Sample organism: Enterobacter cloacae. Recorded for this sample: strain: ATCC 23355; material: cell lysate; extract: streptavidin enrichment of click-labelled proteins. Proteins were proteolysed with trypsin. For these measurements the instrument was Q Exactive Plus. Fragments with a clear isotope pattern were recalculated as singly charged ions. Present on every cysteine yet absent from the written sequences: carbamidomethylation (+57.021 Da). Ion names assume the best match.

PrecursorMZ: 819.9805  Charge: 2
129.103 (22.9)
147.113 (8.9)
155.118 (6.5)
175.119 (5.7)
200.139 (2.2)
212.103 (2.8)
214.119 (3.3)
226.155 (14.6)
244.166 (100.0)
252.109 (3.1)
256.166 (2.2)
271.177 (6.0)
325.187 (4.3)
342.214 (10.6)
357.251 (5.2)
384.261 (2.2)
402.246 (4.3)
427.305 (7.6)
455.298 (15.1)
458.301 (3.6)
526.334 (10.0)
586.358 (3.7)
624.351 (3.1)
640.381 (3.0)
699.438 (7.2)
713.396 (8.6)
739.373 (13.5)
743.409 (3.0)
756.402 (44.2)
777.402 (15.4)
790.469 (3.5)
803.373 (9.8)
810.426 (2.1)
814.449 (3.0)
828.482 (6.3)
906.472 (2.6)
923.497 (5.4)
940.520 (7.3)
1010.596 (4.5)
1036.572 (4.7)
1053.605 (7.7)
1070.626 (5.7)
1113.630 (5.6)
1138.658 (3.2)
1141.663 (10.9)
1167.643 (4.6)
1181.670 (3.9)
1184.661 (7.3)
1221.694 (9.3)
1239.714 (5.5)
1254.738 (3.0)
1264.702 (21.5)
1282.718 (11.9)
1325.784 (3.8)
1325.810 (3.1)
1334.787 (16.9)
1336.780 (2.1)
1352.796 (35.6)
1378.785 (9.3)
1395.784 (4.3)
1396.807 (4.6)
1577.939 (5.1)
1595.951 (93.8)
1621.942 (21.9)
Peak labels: 129.103 = y1-H2O; 147.113 = y1; 200.139 = b2; 214.119 = internal AAA; 226.155 = y2-H2O; 244.166 = y2; 256.166 = internal AAL; 271.177 = b3; 325.187 = b4-NH3; 342.214 = b4; 357.251 = y3; 427.305 = a5; 455.298 = b5; 458.301 = y4; 526.334 = b6; 586.358 = y5; 640.381 = b7; 699.438 = y6; 828.482 = y7; 923.497 = b9-NH3; 940.520 = b9; 1036.572 = b10-NH3; 1053.605 = b10; 1113.630 = y9; 1167.643 = y10-NH3; 1181.670 = b11; 1184.661 = y10; 1264.702 = b12-H2O; 1282.718 = b12; 1378.785 = b13-NH3; 1395.784 = b13
Assignment: KAAALANK[Carbamyl]ELQTIPK [highly likely, 90%]
Cleavages seen: 13 of 14
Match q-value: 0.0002
Measured neutral mass: 1637.946 Da
Order taken from the database: K1-A2